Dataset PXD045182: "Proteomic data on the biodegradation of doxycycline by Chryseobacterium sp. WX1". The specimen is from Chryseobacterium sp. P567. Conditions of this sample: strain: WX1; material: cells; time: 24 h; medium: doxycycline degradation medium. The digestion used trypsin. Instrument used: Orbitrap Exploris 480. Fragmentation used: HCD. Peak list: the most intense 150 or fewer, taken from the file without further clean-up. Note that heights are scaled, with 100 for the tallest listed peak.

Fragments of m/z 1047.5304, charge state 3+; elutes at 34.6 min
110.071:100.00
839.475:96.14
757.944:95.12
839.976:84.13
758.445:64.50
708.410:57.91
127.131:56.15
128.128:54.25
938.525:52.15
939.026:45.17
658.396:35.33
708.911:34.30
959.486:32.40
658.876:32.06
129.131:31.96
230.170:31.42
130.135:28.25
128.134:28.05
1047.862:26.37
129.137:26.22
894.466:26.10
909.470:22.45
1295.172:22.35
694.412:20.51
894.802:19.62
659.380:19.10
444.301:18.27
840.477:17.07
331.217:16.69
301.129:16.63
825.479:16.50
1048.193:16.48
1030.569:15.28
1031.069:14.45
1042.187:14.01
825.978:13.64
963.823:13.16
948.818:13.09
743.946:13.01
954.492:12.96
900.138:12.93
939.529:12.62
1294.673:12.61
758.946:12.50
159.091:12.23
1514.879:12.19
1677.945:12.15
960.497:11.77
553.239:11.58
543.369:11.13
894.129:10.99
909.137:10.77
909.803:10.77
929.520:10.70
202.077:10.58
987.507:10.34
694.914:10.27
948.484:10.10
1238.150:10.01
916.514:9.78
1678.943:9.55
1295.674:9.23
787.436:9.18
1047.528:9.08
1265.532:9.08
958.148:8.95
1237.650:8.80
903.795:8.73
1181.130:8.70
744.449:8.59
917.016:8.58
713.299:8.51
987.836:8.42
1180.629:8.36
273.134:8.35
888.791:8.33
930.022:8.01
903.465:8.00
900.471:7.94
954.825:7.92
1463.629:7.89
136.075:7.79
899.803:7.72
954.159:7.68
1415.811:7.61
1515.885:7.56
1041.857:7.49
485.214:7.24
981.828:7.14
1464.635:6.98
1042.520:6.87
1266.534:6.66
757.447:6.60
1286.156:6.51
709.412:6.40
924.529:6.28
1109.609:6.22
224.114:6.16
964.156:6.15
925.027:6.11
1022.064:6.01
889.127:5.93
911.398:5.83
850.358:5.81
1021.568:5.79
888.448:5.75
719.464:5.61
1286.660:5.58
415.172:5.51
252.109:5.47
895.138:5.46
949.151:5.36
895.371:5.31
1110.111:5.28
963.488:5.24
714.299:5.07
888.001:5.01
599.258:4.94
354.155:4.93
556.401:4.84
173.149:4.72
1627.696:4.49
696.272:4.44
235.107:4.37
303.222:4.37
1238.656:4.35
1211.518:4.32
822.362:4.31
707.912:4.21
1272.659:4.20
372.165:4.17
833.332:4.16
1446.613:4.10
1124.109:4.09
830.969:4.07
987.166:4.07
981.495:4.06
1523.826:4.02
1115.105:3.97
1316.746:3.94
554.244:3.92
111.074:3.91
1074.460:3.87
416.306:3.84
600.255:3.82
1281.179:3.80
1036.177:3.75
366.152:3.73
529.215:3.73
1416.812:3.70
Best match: (+229.16)-TIVDEGDK(+229.16)VVYPTPSWNNNHYAY (very high, 99%)
PTMs: a TMT 6/10/11-plex tag on the N-terminus and a TMT 6/10/11-plex tag on K8; Chemical formula: C138[13C]8H212N32[15N]2O43; Theoretical neutral mass: 3139.5657 Da; Precursor error: +1.2 ppm; Share of listed intensity explained: 76%; Termini: one end was not made by the enzyme
Annotation:
* 553.239 = y4
* 895.371 = y7
* 1265.532 = y10
* 1463.629 = y12
* 331.217 = b1
* 444.301 = b2
* 543.369 = b3
* 658.396 = b4
* 787.436 = b5
* 959.486 = b7
* 1316.746 = b8
* 658.876 = b8(2+)
* 1415.811 = b9
* 708.410 = b9(2+)
* 1514.879 = b10
* 757.944 = b10(2+)
* 1677.945 = b11
* 839.475 = b11(2+)
* 888.001 = b12(2+)
* 938.525 = b13(2+)
* 1030.569 = b15(2+)
* 1180.629 = b17(2+)
* 1237.650 = b18(2+)
* 1294.673 = b19(2+)
* 235.107 = y2-H2O
* 1446.613 = y12-NH3
* 830.969 = b11-NH3(2+)
* 929.520 = b13-H2O(2+)
* 1021.568 = b15-H2O(2+)
* 1286.156 = b19-NH3(2+)
* 303.222 = a1
* 416.306 = a2
* 1041.857 = prec-NH3(3+)
* 1047.528 = prec(3+)
* 224.114 = int(NH-CO)
* 252.109 = int(NH)
* 273.134 = int(WN-CO)
* 301.129 = int(WN)
* 366.152 = int(NNH)
* 372.165 = int(HYA)
* 415.172 = int(WNN)
* 485.214 = int(PSWN)
* 529.215 = int(WNNN)
* 556.401 = int(K(+229.16)VV)
* 599.258 = int(PSWNN)
* 713.299 = int(PSWNNN)
* 719.464 = int(K(+229.16)VVY)
* 110.071 = imm. H
* 136.075 = imm. Y
* 159.091 = imm. W
* 230.170 = cleaved tag
* 127.131 = tag reporter
* 128.128 = tag reporter
* 128.134 = tag reporter
* 129.131 = tag reporter
* 129.137 = tag reporter
* 130.135 = tag reporter
* 111.074 = imm. H+i
* 554.244 = y4+i
* 659.380 = b8(2+)+i
* 708.911 = b9(2+)+i
* 709.412 = b9(2+)+2i
* 714.299 = int(PSWNNN)+i
* 758.445 = b10(2+)+i
* 758.946 = b10(2+)+2i
* 839.976 = b11(2+)+i
* 840.477 = b11(2+)+2i
* 930.022 = b13-H2O(2+)+i
* 939.026 = b13(2+)+i
* 939.529 = b13(2+)+2i
* 960.497 = b7+i
* 1022.064 = b15-H2O(2+)+i
* 1031.069 = b15(2+)+i
* 1042.187 = prec-NH3(3+)+i
* 1042.520 = prec-NH3(3+)+2i
* 1047.862 = prec(3+)+i
* 1048.193 = prec(3+)+2i
* 1181.130 = b17(2+)+i
* 1238.150 = b18(2+)+i
* 1238.656 = b18(2+)+2i
* 1266.534 = y10+i
* 1286.660 = b19-NH3(2+)+i
* 1295.172 = b19(2+)+i
* 1295.674 = b19(2+)+2i
* 1416.812 = b9+i
* 1464.635 = y12+i
* 1515.885 = b10+i
* 1678.943 = b11+i